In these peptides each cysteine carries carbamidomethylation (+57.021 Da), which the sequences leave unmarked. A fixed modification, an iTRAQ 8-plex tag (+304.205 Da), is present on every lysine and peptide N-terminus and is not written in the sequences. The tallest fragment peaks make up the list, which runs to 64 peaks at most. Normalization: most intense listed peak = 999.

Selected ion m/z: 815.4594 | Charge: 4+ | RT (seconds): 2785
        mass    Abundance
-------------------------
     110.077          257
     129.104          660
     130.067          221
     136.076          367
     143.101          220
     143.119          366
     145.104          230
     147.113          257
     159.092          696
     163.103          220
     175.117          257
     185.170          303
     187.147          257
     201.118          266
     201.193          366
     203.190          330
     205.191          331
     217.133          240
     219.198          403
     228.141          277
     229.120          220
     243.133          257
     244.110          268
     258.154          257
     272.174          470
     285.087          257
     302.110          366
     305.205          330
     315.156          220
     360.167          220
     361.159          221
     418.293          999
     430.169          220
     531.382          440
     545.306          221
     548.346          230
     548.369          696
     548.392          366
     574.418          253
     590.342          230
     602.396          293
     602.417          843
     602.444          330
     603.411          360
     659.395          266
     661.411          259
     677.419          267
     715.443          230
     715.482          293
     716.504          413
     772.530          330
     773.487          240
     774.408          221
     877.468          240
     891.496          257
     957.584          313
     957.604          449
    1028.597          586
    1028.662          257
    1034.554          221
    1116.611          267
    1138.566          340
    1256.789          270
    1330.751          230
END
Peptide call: LLALGQGAWDMIDSQVFKEPK, 90%
PTMs: only the fixed ones
Formula: C128[13C]21H240N35[15N]3O40S
Matched intensity: 27%
Cleavages seen: 8 of 20
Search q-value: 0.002
From protein: Negative elongation factor complex member B (NELFB, A0ABI8AKG6)
Species: Felis catus
Observed mass: 3257.808 Da
Ion assignments: 159.092 is immonium W; 418.293 is b1; 430.169 is int. GAWD; 531.382 is b2; 548.369 is y2; 574.418 is a3; 602.417 is b3; 659.395 is y3-H2O; 677.419 is y3; 772.530 is b5; 957.604 is b7; 1256.789 is y5

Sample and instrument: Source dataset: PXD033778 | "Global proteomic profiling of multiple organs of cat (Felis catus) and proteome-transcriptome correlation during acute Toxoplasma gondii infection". The biological material was derived from Felis catus. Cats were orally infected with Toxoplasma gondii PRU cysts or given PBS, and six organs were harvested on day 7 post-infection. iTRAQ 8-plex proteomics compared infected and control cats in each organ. Sample conditions: time: 7 days post-infection. The protein sample was treated with trypsin for digestion. Acquisition instrument: TripleTOF 5600.